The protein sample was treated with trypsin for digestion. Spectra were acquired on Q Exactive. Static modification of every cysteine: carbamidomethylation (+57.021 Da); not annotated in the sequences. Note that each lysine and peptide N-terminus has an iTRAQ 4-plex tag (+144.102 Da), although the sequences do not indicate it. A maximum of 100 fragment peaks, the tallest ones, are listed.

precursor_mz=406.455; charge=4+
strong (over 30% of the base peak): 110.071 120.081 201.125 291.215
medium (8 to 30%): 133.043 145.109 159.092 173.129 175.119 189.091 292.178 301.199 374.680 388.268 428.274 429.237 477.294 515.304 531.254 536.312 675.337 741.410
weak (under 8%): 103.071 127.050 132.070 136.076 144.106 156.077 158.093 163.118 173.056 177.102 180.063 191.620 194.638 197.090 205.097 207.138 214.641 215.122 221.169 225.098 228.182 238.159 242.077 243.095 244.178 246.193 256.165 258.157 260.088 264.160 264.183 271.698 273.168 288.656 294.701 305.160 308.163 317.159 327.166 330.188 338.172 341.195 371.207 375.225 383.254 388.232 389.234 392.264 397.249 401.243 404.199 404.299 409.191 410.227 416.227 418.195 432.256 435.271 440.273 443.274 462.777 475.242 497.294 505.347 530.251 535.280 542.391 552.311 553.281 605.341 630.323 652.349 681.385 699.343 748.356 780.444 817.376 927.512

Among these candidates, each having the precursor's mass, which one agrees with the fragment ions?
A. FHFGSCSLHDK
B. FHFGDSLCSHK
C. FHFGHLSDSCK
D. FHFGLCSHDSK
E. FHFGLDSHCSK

FHFGDSLCSHK, option B. How many b and y ions match? 5 for A, 14 for B, 5 for C, 6 for D and 7 for E.

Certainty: confident
Annotated peaks: 291.22 [y1] | 428.27 [y2] | 214.64 [y2^2+] | 515.30 [y3] | 258.16 [y3^2+] | 675.34 [y4] | 338.17 [y4^2+] | 292.18 [b1] | 429.24 [b2] | 215.12 [b2^2+] | 288.66 [b3^2+] | 748.36 [b5] | 374.68 [b5^2+] | 418.20 [b6^2+] | 497.29 [y3-H2O] | 308.16 [b4-H2O^2+] | 817.38 [b6-H2O] | 409.19 [b6-H2O^2+] | 264.18 [a1] | 401.24 [a2] | 173.06 [int GD] | 173.13 [int SL-CO] | 177.10 [int FG-CO] | 201.13 [int SL] | 205.10 [int FG] | 225.10 [int SH] | 242.08 [int GDS-H2O] | 260.09 [int GDS] | 110.07 [imm. H] | 120.08 [imm. F] | 133.04 [imm. C(cam)] | 145.11 [intact tag]